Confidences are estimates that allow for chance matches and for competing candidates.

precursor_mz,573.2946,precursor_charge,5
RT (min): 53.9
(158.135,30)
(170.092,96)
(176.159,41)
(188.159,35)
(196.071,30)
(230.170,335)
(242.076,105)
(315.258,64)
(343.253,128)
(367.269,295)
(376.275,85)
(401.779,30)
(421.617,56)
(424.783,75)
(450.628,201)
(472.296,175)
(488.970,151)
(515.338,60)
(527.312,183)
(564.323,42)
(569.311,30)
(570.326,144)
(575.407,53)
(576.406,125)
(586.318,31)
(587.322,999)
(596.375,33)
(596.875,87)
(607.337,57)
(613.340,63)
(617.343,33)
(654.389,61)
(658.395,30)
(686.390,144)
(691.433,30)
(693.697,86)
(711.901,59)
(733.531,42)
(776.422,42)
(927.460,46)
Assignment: [+229.1629]-IEDVGS[+79.9663]DEEDDSGK[+229.1629]DK[+229.1629]K[+229.1629] [fair]; alternatively [+229.1629]-IEDVGSDEEDDS[+79.9663]GK[+229.1629]DK[+229.1629]K[+229.1629] [speculative]
Localization is not certain.
Precursor neutral mass: 2861.437 Da
Marked peaks for the leading candidate: 230.170 intact tag, 315.258 a1, 343.253 b1, 367.269 y2++, 376.275 y1, 421.617 y5+++, 424.783 y3++, 450.628 y6+++, 472.296 b2, 488.970 y7+++, 527.312 y8+++, 569.311 b3-H2O, 570.326 y9+++, 587.322 b3, 613.340 y10+++, 617.343 internal DSGK[+229.1629], 658.395 a4, 686.390 b4, 733.531 y2, 927.460 b7-H3PO4

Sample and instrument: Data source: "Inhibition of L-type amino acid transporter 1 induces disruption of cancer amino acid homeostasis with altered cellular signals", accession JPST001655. Sample: Homo sapiens. Sample conditions: material: biliary tract cancer cells; strain: KKU-100; time: 30 min; extract: Fe(III)-IMAC phosphopeptide enrichment. enzyme=trypsin. Instrument for these spectra: Q Exactive.